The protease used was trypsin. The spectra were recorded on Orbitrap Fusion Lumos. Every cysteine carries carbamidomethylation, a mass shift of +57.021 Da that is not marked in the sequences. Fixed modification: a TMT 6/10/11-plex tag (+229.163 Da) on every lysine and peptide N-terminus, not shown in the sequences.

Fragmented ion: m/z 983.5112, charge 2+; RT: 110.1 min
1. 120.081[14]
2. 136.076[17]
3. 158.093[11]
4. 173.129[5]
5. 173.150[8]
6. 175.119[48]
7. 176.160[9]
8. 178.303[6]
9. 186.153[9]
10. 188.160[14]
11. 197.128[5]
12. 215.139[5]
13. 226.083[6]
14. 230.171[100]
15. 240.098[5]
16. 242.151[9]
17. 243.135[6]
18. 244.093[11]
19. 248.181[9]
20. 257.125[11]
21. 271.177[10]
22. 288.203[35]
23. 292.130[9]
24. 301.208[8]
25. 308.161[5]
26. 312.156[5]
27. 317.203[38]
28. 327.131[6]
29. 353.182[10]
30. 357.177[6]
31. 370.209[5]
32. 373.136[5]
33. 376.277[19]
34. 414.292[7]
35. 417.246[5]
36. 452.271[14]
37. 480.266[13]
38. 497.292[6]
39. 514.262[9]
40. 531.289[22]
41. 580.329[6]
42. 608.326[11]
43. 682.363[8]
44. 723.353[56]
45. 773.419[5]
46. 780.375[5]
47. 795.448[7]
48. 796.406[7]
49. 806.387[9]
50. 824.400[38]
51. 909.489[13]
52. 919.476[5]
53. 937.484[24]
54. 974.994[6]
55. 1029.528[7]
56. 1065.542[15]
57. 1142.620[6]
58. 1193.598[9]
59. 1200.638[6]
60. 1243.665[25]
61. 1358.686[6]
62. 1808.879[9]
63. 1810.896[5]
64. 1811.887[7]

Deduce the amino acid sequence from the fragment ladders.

Neutral precursor mass: 1965.008 Da, from m/z 983.5112 at charge 2+.

Reading from the C-terminal end, the y series starts at water plus a proton (19.018):
y1 175.119: +156.101 = R
y2 288.203: +113.084 = L/I
y3 417.246: +129.043 = E
y4 531.289: +114.043 = N
y6 773.419: +242.130 = a gap that fits E + L/I (order open)
y8 1029.528: +256.109 = maybe Q + Q
y9 1142.620: +113.092 = L/I
y10 1243.665: +101.045 = T
y11 1358.686: +115.021 = D
Gap from the last y ion to MH+: 607.33 = an unresolved gap

b ions: N-terminus first, starting mass one proton (1.007):
b1 317.203: +316.196 = S with the terminal +229.16
b2 480.266: +163.063 = Y
b3 608.326: +128.060 = Q
b4 723.353: +115.027 = D
b5 824.400: +101.047 = T
b6 937.484: +113.084 = L/I
b7 1065.542: +128.058 = Q
b8 1193.598: +128.056 = Q

That gives SYQDTLQQ[242.130]NELR; these steps do not settle the rest. Each L may be isoleucine.

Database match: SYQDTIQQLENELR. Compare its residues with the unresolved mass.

The gap of 242.130 is LE, calculated 242.127.
Its calculated mass is 1965.001 Da, and the precursor gives 1965.008.

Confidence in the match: 99%
Marked peaks:
136.08: immonium Y
158.09: y1-17
175.12: y1
197.13: internal TI-18
215.14: internal TI
230.17: cleaved tag
242.15: internal IQ
243.14: internal LE
244.09: internal QD
257.13: internal QQ
271.18: y2-17
288.20: y2
292.13: internal YQ
317.20: b1
357.18: internal LEN
370.21: internal IQQ
373.14: internal ENE
417.25: y3
452.27: a2
480.27: b2
514.26: y4-17
531.29: y4
580.33: a3
608.33: b3
723.35: b4
773.42: y6
796.41: a5
806.39: b5-18
824.40: b5
909.49: a6
919.48: b6-18
937.48: b6
974.99: precursor-17^2+
1029.53: y8
1065.54: b7
1142.62: y9
1193.60: b8
1243.67: y10
1358.69: y11